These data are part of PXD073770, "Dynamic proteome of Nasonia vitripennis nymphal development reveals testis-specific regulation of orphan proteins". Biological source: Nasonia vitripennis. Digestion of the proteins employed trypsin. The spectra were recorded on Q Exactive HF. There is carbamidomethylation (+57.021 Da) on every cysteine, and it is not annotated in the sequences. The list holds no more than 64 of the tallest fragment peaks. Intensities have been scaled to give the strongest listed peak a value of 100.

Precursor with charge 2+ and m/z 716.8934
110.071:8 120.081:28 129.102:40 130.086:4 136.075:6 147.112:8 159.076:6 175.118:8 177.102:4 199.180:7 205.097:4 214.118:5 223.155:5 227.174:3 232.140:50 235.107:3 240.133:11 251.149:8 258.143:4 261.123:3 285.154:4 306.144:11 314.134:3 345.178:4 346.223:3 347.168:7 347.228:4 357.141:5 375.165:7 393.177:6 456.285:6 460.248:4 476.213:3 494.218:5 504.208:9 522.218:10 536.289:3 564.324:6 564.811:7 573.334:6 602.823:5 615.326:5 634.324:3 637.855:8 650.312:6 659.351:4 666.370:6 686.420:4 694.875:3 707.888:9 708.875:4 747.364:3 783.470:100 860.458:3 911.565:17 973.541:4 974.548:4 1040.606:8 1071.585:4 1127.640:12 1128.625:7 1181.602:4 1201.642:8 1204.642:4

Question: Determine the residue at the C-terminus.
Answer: R, arginine.

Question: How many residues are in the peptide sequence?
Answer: Residue count: 13.

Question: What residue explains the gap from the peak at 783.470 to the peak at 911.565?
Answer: The step is 128.095; lysine (K) has residue mass 128.095 and matches it.

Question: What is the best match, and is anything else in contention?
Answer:
* TGFSEKPILIDGR	99%

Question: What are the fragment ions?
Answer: F immonium 120.081; b2 159.076; y1 175.118; GF-CO internal 177.102; IL-CO internal 199.180; GF internal 205.097; IL internal 227.174; y2 232.140; FS internal 235.107; EK-H2O internal 240.133; EK internal 258.143; b3 306.144; SEK internal 345.178; y3 347.168; b4-H2O 375.165; b4 393.177; y8++ 456.285; y4 460.248; b5-H2O 504.208; b5 522.218; y10++ 564.324; y5 573.334; y11++ 637.855; b6 650.312; y12++ 666.370; y6 686.420; precursor-H2O++ 707.888; b7 747.364; y7 783.470; y8 911.565; b9 973.541; b9 M+1 974.548; y9 1040.606; y10 1127.640; b11 1201.642